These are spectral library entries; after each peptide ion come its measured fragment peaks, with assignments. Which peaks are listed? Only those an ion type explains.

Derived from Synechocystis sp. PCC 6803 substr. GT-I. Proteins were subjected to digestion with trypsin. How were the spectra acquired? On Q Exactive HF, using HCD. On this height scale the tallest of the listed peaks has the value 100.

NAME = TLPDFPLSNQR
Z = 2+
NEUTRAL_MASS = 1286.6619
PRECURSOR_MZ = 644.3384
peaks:
  mz:101.071, i:4, id:imm Q
  mz:120.081, i:6, id:imm F
  mz:175.119, i:6, id:y1+
  mz:185.092, i:12, id:internal PD-CO
  mz:187.144, i:60, id:a2+
  mz:197.129, i:17, id:b2-H2O+
  mz:213.087, i:74, id:internal PD
  mz:215.139, i:15, id:b2+
  mz:357.698, i:14, id:y6++
  mz:360.155, i:31, id:internal PDF
  mz:431.233, i:19, id:y7++
  mz:504.253, i:11, id:y4+
  mz:528.265, i:4, id:y9-H2O++
  mz:537.272, i:45, id:y9++
  mz:617.336, i:12, id:y5+
  mz:714.389, i:100, id:y6+
  mz:861.458, i:39, id:y7+
  mz:976.485, i:22, id:y8+
  mz:1073.537, i:39, id:y9+
Chance of being right: 99%